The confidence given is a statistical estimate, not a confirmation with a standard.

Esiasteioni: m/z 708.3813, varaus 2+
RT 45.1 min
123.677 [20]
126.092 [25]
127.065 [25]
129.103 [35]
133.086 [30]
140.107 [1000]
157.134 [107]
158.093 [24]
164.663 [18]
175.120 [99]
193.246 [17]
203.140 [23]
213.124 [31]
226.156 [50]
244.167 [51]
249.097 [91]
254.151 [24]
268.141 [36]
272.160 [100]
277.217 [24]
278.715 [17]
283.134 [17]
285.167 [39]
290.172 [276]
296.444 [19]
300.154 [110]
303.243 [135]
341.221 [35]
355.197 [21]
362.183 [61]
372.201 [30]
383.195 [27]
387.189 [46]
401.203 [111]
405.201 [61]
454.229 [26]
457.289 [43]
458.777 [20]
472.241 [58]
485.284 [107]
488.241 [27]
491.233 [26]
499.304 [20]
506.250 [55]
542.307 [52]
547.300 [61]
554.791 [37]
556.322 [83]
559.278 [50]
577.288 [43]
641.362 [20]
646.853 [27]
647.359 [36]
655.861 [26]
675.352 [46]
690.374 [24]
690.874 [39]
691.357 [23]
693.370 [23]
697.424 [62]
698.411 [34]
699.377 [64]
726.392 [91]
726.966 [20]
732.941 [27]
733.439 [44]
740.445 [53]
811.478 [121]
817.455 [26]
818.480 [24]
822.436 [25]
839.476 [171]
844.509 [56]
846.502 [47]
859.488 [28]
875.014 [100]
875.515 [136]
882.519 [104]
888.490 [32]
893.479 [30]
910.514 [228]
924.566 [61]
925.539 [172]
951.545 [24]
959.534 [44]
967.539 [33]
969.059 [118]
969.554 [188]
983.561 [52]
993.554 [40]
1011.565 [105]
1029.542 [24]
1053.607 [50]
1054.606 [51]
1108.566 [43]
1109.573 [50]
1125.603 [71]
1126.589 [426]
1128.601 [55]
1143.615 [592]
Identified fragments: {"268.141": "b2-NH3", "272.160": "y2-H2O", "285.167": "b2", "290.172": "y2", "355.197": "int(SLGP)", "372.201": "b3", "383.195": "int(TDK(prop)-H2O)", "387.189": "y3-H2O", "401.203": "int(TDK(prop))", "405.201": "y3", "457.289": "a4", "472.241": "int(ATDK(prop))", "485.284": "b4", "488.241": "y4-H2O", "506.250": "y4", "542.307": "b5", "554.791": "b11-H2O(2+)", "559.278": "y5-H2O", "577.288": "y5", "646.853": "b12-H2O(2+)", "647.359": "b12-H2O(2+) isotope", "655.861": "b12(2+)", "690.374": "y6", "699.377": "precursor-H2O(2+)", "726.392": "b7", "811.478": "a8", "839.476": "b8", "882.519": "a9", "893.479": "b9-NH3", "910.514": "b9", "983.561": "a10", "993.554": "b10-H2O", "1011.565": "b10", "1108.566": "b11-H2O", "1109.573": "b11-NH3", "1126.589": "b11"}
Top hit: QRSLGPSLATDK(prop)S
Est. probability: 0.90
Alternatives: none found
Modified residues: propionylation on K12
Molecular formula: C59H102N18O22
Calculated monoisotopic mass: 1414.7416 Da
Precursor mass error: +4.5 ppm
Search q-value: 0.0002
Source protein: Thioredoxin-related transmembrane protein 1 (TMX1, Q9H3N1)
Protein positions: 268-280
Species: Homo sapiens
Precursor neutral mass: 1414.748 Da

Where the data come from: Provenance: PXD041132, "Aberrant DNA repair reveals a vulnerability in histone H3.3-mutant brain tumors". Taxon: Homo sapiens. Recorded for this sample: strain: U2OS; material: cells (histone gel bands from total extract). The protein sample was treated with trypsin for digestion. Fragmentation was carried out by HCD, with Q Exactive HF as the instrument.